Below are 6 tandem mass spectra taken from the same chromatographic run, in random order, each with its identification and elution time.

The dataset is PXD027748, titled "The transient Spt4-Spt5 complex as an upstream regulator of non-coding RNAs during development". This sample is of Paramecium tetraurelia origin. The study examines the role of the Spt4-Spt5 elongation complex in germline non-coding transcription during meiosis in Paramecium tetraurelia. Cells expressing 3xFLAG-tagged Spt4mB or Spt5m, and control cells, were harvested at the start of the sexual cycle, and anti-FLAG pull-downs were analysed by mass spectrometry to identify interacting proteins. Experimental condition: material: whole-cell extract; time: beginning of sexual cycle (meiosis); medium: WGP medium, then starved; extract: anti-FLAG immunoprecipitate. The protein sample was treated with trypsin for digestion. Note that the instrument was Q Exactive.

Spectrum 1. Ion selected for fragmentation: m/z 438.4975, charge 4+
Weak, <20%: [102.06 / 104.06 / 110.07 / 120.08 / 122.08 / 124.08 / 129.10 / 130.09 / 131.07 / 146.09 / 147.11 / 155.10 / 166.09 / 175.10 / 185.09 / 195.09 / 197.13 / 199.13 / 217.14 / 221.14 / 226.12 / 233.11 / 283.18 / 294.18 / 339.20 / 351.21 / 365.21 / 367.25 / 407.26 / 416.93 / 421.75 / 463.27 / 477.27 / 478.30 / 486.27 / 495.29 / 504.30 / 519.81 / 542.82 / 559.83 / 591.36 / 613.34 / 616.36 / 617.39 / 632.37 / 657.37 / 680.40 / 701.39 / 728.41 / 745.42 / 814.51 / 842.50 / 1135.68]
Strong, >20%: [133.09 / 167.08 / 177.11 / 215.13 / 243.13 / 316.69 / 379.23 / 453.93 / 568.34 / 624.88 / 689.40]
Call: EMIELPLRHPQLFK (prob. 99%)
Peak assignments:
147.11  y1 +K
294.18  y2 +F
407.26  y3 +L
632.37  y5 +PQ
316.69  y5(2+)
463.27  y7(2+) +RH
519.81  y8(2+) +L
1135.68  y9 +P
568.34  y9(2+)
379.23  y9(3+)
624.88  y10(2+) +L
416.93  y10(3+)
689.40  y11(2+) +E
130.09  y1-NH3
559.83  y9-NH3(2+)
680.40  y11-H2O(2+)
339.20  int(PQL)
367.25  int(PLR)
486.27  int(PQLF)
504.30  int(PLRH)
104.06  imm M
110.07  imm H
120.08  imm F
Retention time: 93.2 min

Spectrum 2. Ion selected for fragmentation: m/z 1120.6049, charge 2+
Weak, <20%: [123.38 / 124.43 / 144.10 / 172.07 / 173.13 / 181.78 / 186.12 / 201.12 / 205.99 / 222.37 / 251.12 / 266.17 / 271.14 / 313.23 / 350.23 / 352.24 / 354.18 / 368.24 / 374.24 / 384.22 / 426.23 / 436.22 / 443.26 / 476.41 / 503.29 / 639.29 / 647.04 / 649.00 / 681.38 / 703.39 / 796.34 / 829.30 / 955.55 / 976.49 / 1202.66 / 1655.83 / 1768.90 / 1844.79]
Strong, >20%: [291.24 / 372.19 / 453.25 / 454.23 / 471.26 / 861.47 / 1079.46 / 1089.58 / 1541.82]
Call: SLGNVIDPLEIIDGTSLENLK (prob. 99%)
Peak assignments:
374.24  y3 +NLK
503.29  y4 +E
703.39  y6 +SL
861.47  y8 +GT
976.49  y9 +D
1089.58  y10 +I
1202.66  y11 +I
1541.82  y14 +PLE
201.12  b2 +SL
372.19  b4 +GN
471.26  b5 +V
354.18  b4-H2O
453.25  b5-H2O
454.23  b5-NH3
173.13  a2
443.26  a5
172.07  int(GN)
271.14  int(GNV)
Retention time: 143.7 min

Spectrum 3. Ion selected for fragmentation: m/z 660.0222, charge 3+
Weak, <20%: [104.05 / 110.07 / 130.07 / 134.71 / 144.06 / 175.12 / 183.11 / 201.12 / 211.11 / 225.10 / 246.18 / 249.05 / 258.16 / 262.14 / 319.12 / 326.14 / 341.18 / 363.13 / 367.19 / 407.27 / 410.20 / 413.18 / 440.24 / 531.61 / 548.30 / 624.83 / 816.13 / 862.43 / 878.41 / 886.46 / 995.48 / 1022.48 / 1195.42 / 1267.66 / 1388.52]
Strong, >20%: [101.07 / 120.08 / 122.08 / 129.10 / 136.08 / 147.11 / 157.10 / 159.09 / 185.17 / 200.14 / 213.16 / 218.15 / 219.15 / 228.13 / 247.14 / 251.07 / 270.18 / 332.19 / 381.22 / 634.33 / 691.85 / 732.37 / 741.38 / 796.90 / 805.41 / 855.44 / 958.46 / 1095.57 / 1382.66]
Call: GVIVQVDATPFRQWYAK (prob. 99%)
Peak assignments:
147.11  y1 +K
218.15  y2 +A
381.22  y3 +Y
1095.57  y8
548.30  y8(2+)
1267.66  y10 +AT
634.33  y10(2+)
1382.66  y11 +D
691.85  y11(2+)
741.38  y12(2+) +V
805.41  y13(2+) +Q
157.10  b2 +GV
270.18  b3 +I
200.14  y2-H2O
732.37  y12-H2O(2+)
796.90  y13-NH3(2+)
129.10  a2
185.17  int(VI-CO)
213.16  int(VI)
228.13  int(VQ)
101.07  imm Q
120.08  imm F
136.08  imm Y
159.09  imm W
Retention time: 100.9 min

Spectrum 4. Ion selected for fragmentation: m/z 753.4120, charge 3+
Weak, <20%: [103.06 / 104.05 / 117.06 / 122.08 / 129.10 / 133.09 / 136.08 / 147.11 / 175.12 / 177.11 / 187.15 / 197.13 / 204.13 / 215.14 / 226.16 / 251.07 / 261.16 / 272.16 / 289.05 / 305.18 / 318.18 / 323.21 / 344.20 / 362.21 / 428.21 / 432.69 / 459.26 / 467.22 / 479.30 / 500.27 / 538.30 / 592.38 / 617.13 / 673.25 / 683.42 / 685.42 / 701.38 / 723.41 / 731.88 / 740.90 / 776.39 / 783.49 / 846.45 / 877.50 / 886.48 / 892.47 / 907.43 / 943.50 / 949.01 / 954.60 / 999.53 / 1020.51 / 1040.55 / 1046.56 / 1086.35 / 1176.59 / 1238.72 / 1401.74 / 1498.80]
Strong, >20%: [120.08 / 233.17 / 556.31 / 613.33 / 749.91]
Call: FITLGIDPPKGVLMYGPPGTGK (prob. 99%)
Peak assignments:
147.11  y1 +K
204.13  y2 +G
305.18  y3 +T
459.26  y5 +PG
556.31  y6 +P
613.33  y7 +G
776.39  y8 +Y
907.43  y9 +M
1020.51  y10 +L
1176.59  y12 +GV
1401.74  y14 +PK
701.38  y14(2+)
1498.80  y15 +P
749.91  y15(2+)
892.47  y18(2+) +GID
999.53  y20(2+) +TL
261.16  b2 +FI
362.21  b3 +T
1238.72  b12
949.01  b18(2+)
129.10  y1-H2O
538.30  y6-H2O
740.90  y15-H2O(2+)
344.20  b3-H2O
233.17  a2
187.15  int(IT-CO)
197.13  int(IT-H2O)
215.14  int(IT)
226.16  int(PK)
272.16  int(TLG)
323.21  int(PPK)
479.30  int(PPKGV)
592.38  int(PPKGVL)
104.05  imm M
120.08  imm F
136.08  imm Y
Retention time: 111.4 min

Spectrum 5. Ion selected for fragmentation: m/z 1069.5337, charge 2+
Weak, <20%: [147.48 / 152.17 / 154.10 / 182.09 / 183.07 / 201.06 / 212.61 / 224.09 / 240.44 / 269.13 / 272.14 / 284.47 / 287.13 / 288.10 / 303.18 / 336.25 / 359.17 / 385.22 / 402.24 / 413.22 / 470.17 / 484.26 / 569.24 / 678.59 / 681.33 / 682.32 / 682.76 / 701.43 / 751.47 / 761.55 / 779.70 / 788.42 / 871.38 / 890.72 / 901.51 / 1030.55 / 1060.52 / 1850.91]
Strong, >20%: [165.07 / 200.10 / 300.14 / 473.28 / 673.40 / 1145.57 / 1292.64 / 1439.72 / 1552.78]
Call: QASPCVLFFDELDSIAVQR (prob. 99%)
Peak assignments:
303.18  y2 +QR
402.24  y3 +V
473.28  y4 +A
673.40  y6 +SI
788.42  y7 +D
901.51  y8 +L
1030.55  y9 +E
1145.57  y10 +D
1292.64  y11 +F
1439.72  y12 +F
1552.78  y13 +L
200.10  b2 +QA
287.13  b3 +S
385.22  y3-NH3
182.09  b2-H2O
183.07  b2-NH3
269.13  b3-H2O
470.17  b5-NH3
569.24  b6-NH3
681.33  b7-H2O
682.32  b7-NH3
1060.52  precursor-H2O(2+)
300.14  int(PCV)
413.22  int(PCVL)
Retention time: 157.2 min

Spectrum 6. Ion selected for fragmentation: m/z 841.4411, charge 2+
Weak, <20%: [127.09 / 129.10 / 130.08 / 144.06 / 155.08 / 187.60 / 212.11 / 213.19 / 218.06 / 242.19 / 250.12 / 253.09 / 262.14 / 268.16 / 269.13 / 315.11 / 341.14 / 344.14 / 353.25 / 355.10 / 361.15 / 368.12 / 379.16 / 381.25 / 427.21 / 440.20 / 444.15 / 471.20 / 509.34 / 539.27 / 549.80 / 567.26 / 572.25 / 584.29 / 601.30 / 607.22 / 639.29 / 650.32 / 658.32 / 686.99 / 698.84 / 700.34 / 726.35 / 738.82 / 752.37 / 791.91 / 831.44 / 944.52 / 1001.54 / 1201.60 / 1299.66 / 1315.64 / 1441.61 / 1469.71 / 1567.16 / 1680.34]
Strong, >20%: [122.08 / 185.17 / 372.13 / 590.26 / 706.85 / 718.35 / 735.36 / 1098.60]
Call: VIGPNCPGIIKPNECK (prob. 99%)
Peak assignments:
250.12  y2 +CK
379.16  y3 +E
590.26  y5 +PN
718.35  y6 +K
831.44  y7 +I
944.52  y8 +I
1001.54  y9 +G
1098.60  y10 +P
549.80  y10(2+)
1201.60  y11 +C
601.30  y11(2+)
1315.64  y12 +N
658.32  y12(2+)
706.85  y13(2+) +P
1469.71  y14 +G
735.36  y14(2+)
791.91  y15(2+) +I
584.29  b6
129.10  y1-H2O
361.15  y3-H2O
572.25  y5-H2O
700.34  y6-H2O
726.35  y14-H2O(2+)
567.26  b6-NH3
185.17  a2
242.19  a3
127.09  int(GP-CO)
155.08  int(GP)
218.06  int(NC)
268.16  int(IGP)
269.13  int(GPN)
315.11  int(PNC)
341.14  int(PNE)
372.13  int(GPNC)
381.25  int(PGII)
444.15  int(PNEC)
509.34  int(PGIIK)
Retention time: 67.3 min